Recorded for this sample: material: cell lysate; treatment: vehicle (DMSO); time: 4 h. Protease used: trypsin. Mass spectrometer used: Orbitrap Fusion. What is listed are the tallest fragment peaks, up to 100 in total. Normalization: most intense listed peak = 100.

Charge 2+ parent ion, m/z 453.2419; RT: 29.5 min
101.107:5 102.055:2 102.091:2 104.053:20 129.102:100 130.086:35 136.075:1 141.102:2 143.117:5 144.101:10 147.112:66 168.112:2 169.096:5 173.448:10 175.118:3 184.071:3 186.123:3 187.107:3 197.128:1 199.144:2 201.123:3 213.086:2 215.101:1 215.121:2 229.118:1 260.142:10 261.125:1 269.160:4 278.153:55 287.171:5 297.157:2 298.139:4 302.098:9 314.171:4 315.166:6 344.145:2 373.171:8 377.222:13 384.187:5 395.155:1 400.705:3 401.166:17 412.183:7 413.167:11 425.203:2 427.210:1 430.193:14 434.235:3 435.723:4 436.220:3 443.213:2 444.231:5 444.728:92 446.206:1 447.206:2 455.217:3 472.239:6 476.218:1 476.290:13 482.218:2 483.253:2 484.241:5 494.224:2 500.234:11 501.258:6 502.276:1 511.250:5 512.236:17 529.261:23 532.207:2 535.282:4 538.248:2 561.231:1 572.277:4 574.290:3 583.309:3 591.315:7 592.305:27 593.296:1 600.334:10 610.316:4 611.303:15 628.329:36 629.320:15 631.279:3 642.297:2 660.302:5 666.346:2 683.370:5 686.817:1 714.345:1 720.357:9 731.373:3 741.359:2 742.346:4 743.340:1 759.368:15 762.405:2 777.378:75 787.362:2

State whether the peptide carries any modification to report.
No modifications to list.

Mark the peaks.
101.107,a1
102.055,immonium E
104.053,immonium M
129.102,y1-H2O
130.086,y1-NH3
147.112,y1
168.112,b2-H2O
169.096,b2-NH3
186.123,b2
187.107,internal DV-CO
199.144,internal VV
215.101,internal DV
260.142,y2-H2O
261.125,y2-NH3
278.153,y2
287.171,a3
297.157,b3-H2O
298.139,b3-NH3
302.098,internal GED
314.171,internal DVV
315.166,b3
344.145,internal EDV
377.222,y3
401.166,internal GEDV
412.183,b4-H2O
413.167,b4-NH3
430.193,b4
443.213,internal EDVV
444.231,precursor-H2O++
444.728,precursor-NH3++
476.290,y4
511.250,b5-H2O
512.236,b5-NH3
529.261,b5
574.290,y5-NH3
591.315,y5
600.334,a6
610.316,b6-H2O
611.303,b6-NH3
628.329,b6
720.357,y6
731.373,a7
741.359,b7-H2O
742.346,b7-NH3
759.368,b7
777.378,y7

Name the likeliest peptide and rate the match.
1. KGEDVVMK (confidence 99%)

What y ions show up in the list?
y1, y2, y3, y4, y5, y6 and y7.